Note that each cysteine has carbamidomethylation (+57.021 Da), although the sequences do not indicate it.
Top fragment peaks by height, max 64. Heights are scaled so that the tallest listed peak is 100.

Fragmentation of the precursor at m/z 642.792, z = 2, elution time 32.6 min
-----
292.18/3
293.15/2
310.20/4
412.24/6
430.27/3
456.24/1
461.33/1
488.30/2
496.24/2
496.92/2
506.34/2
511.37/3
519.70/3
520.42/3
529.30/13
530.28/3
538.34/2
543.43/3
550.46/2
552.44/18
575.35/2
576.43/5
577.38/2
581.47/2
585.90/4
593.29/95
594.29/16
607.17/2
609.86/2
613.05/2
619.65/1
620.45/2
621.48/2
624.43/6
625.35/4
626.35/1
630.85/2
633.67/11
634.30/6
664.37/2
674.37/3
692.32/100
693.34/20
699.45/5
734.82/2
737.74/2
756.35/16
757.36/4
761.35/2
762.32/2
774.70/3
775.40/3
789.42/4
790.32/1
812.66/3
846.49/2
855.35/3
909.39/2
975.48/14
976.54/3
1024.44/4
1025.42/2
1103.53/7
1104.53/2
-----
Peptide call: ADDKVYPGEQY, probability 99%
Modifications: none; Elemental formula: C57H81N13O21; Monoisotopic mass: 1283.5670 Da; Matched intensity: 78%; Backbone bonds with an ion: 6 of 10; Protein match: Ceruloplasmin (CP, P00450); Location: 145-155; Measured neutral mass: 1283.569 Da; Peptide ends: one end was not made by the enzyme; Order not shown by the fragments: A1-K4, G8-E9
Peak annotations: y_2-H2O 292.18; y_2 310.20; b_4-H2O 412.24; b_4 430.27; y_4 496.24; b_5-H2O 511.37; b_5 529.30; b_5 M+1 530.28; b_10^2 552.44; y_5-H2O 575.35; y_5 593.29; y_5 M+1 594.29; p-H2O^2 633.67; b_6-H2O 674.37; b_6 692.32; b_6 M+1 693.34; y_6 756.35; y_6 M+1 757.36; b_7 789.42; b_7 M+1 790.32; y_7 855.35; b_9 975.48; b_9 M+1 976.54; b_10 1103.53; b_10 M+1 1104.53

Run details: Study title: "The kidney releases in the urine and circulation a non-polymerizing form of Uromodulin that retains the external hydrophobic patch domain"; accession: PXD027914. The sample material stems from Homo sapiens. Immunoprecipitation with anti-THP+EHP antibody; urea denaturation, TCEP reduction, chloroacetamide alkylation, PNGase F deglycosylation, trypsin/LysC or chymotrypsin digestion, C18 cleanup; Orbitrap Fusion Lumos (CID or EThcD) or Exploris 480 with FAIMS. The sample: method: Orbitrap Fusion Lumos, chymotrypsin digest, CID. Enzyme used for proteolysis: chymotrypsin. Fragmentation was done with CID. Fragment masses are of low resolution, good to about 0.5 m/z.